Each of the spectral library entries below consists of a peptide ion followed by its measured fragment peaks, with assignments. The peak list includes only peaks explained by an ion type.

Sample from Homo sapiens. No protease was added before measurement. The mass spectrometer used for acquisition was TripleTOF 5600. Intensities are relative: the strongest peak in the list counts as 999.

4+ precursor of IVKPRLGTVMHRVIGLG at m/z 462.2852
110.072; 135 <H immonium>
185.163; 225 <a2>
496.642; 50 <b13³⁺>
561.327; 72 <y11-H2O²⁺>
578.356; 116 <y16³⁺>
591.040; 58 <b16³⁺>
624.381; 87 <PRLGTV internal>
751.475; 158 <y7>
829.533; 93 <b15²⁺>
882.501; 93 <y8>
886.061; 49 <b16²⁺>
1388.846; 136 <b12>
1505.851; 103 <y14>
1633.947; 200 <y15>
1658.027; 999 <b15>
1733.016; 106 <y16>
1771.069; 181 <b16>
Estimated confidence: 99%

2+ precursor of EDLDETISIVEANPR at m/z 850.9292
201.121; 217 <IS internal>
217.078; 117 <a2>
227.064; 129 <b2-H2O>
229.117; 162 <DL internal>
245.078; 269 <b2>
255.140; 285 <y2-NH3>
272.168; 327 <y2>
328.110; 230 <DET-H2O internal>
340.150; 146 <b3-H2O>
346.119; 107 <DET internal>
358.161; 103 <b3>
369.186; 143 <y3-NH3>
386.215; 137 <y3>
455.172; 114 <b4-H2O>
457.247; 391 <y4>
473.187; 148 <b4>
586.297; 378 <y5>
685.270; 195 <b6-H2O>
685.373; 578 <y6>
703.288; 93 <b6>
798.350; 90 <b7-H2O>
798.450; 330 <y7>
885.481; 999 <y8>
998.554; 732 <y9>
1099.609; 438 <y10>
1210.650; 100 <y11-H2O>
1228.657; 212 <y11>
1343.672; 229 <y12>
Estimated confidence: 99%

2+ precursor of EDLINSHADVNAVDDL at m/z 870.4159
245.077; 710 <b2>
247.124; 455 <y2>
358.154; 588 <b3>
539.230; 535 <b10-NH3²⁺>
842.418; 509 <y8-H2O>
931.455; 352 <y9>
977.434; 760 <b9-H2O>
995.456; 431 <b9>
1094.532; 999 <b10>
1138.490; 383 <y11-NH3>
1190.519; 428 <b11-H2O>
1208.551; 398 <b11>
1251.580; 456 <y12-H2O>
1279.599; 472 <b12>
1378.657; 356 <b13>
Estimated confidence: 99%

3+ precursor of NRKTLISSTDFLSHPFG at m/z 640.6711
110.071; 386 <H immonium>
120.081; 247 <F immonium>
217.131; 278 <PF-CO internal>
223.107; 165 <y2>
235.119; 111 <HP internal>
245.126; 248 <PF internal>
254.123; 150 <b2-NH3>
271.151; 171 <b2>
320.160; 999 <y3>
338.185; 92 <LSH internal>
399.248; 108 <b3>
439.209; 220 <y4-H2O>
457.220; 141 <y4>
482.280; 104 <b4-H2O>
485.248; 100 <FLSH internal>
500.292; 153 <b4>
544.254; 265 <y5>
585.385; 413 <a5>
613.381; 335 <b5>
657.331; 195 <y6>
698.462; 643 <a6>
726.469; 268 <b6>
785.509; 102 <a7>
804.407; 377 <y7>
813.513; 106 <b7>
919.431; 426 <y8>
1020.484; 95 <y9>
1098.612; 114 <b10-H2O>
1107.512; 133 <y10>
1116.598; 416 <b10>
1194.549; 210 <y11>
1445.763; 152 <b13-H2O>
1600.857; 205 <b14>
Estimated confidence: 99%

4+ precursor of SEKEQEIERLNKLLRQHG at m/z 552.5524
102.056; 83 <E immonium>
110.073; 130 <H immonium>
189.083; 228 <a2>
213.098; 60 <y2>
217.082; 105 <b2>
341.145; 65 <y3>
474.219; 56 <b4>
497.252; 55 <y4>
593.322; 85 <y5-NH3>
610.347; 143 <y5>
682.399; 75 <y11²⁺>
723.434; 103 <y6>
738.952; 96 <y12²⁺>
851.531; 57 <y7>
1051.572; 67 <y17-H2O²⁺>
1476.868; 47 <y12>
1587.883; 58 <y13-H2O>
1605.910; 54 <y13>
1716.961; 97 <y14-NH3>
1733.966; 121 <y14>
1845.001; 106 <y15-H2O>
1845.981; 47 <y15-NH3>
1863.050; 81 <y15>
1973.106; 139 <y16-H2O>
1991.141; 263 <y16>
2132.159; 72 <b17>
2207.162; 999 <prec>
Estimated confidence: 99%

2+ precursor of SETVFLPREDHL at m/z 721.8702
120.080; 109 <F immonium>
173.128; 92 <TV-CO internal>
189.084; 207 <a2>
201.121; 114 <TV internal>
217.080; 478 <b2>
253.091; 65 <DH internal>
269.157; 71 <y2>
300.118; 539 <b3-H2O>
318.127; 374 <b3>
384.188; 69 <y3>
399.182; 196 <b4-H2O>
417.203; 79 <b4>
498.226; 208 <PRED internal>
613.832; 67 <y10²⁺>
635.285; 57 <PREDH internal>
748.376; 102 <y6-H2O>
749.364; 75 <y6-NH3>
766.379; 523 <y6>
861.475; 58 <y7-H2O>
879.472; 315 <y7>
913.476; 62 <b8-NH3>
1008.531; 60 <y8-H2O>
1026.548; 999 <y8>
1125.599; 115 <y9>
1174.570; 72 <b10>
1226.649; 217 <y10>
1311.623; 72 <b11>
Estimated confidence: 99%